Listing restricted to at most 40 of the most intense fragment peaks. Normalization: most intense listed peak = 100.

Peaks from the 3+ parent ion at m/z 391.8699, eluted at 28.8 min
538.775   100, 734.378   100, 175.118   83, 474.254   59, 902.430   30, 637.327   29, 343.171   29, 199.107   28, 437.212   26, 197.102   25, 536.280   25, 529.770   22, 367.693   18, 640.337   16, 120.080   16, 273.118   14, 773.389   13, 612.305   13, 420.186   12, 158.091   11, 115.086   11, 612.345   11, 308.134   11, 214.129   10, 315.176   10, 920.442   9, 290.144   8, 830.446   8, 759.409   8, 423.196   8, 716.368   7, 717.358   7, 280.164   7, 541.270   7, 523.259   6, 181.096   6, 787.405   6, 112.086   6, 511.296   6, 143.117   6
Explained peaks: 112.086 [imm(R-NH3)], 120.080 [imm(F)], 158.091 [y1-NH3], 175.118 [y1], 199.107 [a2], 214.129 [internal-GR], 273.118 [y2-NH3], 290.144 [y2], 343.171 [internal-EGR], 367.693 [y6^2], 420.186 [y3-NH3], 423.196 [b4-NH3], 437.212 [y3], 474.254 [y8^2], 529.770 [y9-H2O^2], 536.280 [y4], 538.775 [y9^2], 637.327 [y5], 716.368 [y6-H2O], 717.358 [y6-NH3], 734.378 [y6]
ID: PEGRPTVFDR 99%
PTMs: none
Chemical formula: C51H80N16O16
Calculated monoisotopic mass: 1172.5938 Da
Precursor error: -5.1 ppm
Share of listed intensity explained: 75%
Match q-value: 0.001
Termini: one end was not made by the enzyme
Order not fixed by the main ion series: G3-R4

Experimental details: Digest: trypsin. The peptide ions were fragmented by HCD; the mass spectrometer was Orbitrap Fusion Lumos.